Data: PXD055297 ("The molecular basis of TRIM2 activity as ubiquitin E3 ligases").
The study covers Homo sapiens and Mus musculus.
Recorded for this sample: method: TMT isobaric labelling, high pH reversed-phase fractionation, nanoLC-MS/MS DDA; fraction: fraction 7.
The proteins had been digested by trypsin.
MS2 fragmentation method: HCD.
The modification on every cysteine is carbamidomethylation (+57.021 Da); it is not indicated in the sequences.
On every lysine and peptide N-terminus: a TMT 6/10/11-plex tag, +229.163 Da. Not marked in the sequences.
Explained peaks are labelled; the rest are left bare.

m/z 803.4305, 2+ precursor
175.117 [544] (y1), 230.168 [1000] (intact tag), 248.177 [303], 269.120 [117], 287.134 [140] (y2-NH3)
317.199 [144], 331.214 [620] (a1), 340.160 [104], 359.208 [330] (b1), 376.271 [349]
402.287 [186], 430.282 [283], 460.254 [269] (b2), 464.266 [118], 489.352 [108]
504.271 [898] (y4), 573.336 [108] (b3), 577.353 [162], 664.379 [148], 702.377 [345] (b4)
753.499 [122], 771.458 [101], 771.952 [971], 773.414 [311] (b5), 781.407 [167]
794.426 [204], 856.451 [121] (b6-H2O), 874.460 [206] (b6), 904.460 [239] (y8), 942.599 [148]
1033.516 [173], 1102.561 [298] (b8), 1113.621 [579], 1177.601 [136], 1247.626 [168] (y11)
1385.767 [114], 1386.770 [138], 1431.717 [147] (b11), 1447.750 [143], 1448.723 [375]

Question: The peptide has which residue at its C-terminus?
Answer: Residue: arginine (R).

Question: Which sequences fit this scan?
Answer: ETLEATLDSLER, near certain

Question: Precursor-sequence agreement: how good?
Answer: The theoretical value, m/z 803.4303, yields a relative error of +0.3 ppm.